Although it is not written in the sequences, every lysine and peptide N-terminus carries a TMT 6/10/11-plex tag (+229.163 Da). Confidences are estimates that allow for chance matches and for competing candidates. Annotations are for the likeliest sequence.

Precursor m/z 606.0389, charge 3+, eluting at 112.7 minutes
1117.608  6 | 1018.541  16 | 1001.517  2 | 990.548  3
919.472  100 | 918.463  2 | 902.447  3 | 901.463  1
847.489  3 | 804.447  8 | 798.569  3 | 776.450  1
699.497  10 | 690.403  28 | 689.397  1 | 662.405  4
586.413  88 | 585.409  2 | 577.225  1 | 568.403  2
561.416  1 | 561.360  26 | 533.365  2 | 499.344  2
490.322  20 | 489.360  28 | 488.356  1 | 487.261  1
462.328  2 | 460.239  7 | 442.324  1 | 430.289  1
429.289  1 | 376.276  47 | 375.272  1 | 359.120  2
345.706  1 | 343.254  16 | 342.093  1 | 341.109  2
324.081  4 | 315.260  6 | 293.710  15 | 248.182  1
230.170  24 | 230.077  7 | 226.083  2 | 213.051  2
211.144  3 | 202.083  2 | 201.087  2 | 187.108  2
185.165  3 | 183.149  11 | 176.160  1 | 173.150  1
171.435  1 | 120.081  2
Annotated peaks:
- 376.28: y1 +K
- 489.36: y2 +L
- 586.41: y3 +P
- 293.71: y3^2
- 699.50: y4 +I
- 798.57: y5 +V
- 343.25: b1 +I
- 490.32: b2 +F
- 561.36: b3 +A
- 690.40: b4 +E
- 804.45: b5 +N
- 919.47: b6 +D
- 1018.54: b7 +V
- 1117.61: b8 +V
- 568.40: y3-18
- 901.46: b6-18
- 902.45: b6-17
- 1001.52: b7-17
- 315.26: a1
- 462.33: a2
- 533.37: a3
- 662.41: a4
- 776.45: a5
- 990.55: a7
- 183.15: IP-28 internal
- 201.09: AE internal
- 202.08: ND-28 internal
- 211.14: IP internal
- 230.08: ND internal
- 341.11: END-18 internal
- 359.12: END internal
- 120.08: immonium F
- 230.17: tag ion
ID: IFAENDVVIPLK
Match probability: 0.99
Modifications: only the fixed ones | Calculated monoisotopic mass: 1815.0912 Da | Precursor error: +2.0 ppm | Intensity explained: 91% | Bond coverage: 11 of 11 | Observed mass: 1815.095 Da | Peptide ends: one end was not made by the enzyme | Order not shown by the fragments: none

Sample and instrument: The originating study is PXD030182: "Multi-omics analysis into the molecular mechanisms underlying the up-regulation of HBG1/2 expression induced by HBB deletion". The sample derives from Homo sapiens. Recorded for this sample: strain: HUDEP2; material: cells; mixed conditions: wild type and HBB knockout. The peptides result from digestion with trypsin. Mass spectrometer: LTQ Orbitrap. Fragmentation method: HCD.